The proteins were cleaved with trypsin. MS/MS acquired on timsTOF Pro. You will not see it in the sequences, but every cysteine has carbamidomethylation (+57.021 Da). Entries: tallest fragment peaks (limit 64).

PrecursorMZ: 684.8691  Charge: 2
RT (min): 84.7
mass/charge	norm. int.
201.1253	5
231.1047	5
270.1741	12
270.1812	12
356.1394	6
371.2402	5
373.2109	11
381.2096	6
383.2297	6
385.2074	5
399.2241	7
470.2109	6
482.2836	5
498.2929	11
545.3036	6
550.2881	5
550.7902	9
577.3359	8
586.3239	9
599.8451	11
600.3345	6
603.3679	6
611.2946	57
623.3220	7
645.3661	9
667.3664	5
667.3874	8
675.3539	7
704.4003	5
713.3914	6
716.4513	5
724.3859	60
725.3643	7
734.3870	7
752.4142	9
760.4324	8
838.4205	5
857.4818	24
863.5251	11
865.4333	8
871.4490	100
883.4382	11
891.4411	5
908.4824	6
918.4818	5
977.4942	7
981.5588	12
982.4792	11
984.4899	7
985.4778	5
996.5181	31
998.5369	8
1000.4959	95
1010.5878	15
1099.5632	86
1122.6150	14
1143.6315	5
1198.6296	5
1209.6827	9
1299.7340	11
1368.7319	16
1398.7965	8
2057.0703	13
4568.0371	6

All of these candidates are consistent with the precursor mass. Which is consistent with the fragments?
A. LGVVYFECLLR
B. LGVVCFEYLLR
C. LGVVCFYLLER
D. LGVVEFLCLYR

Result: D, LGVVEFLCLYR.

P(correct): 99%
Peak assignments:
b3	270.1812
internal-GVVE	385.2074
b5	498.2929
y8 2+	550.2881
y4	611.2946
b6	645.3661
y5	724.3859
y6	871.4490
b8	918.4818
y7-H2O	982.4792
y7	1000.4959
y8	1099.5632
y9	1198.6296
parent	1368.7319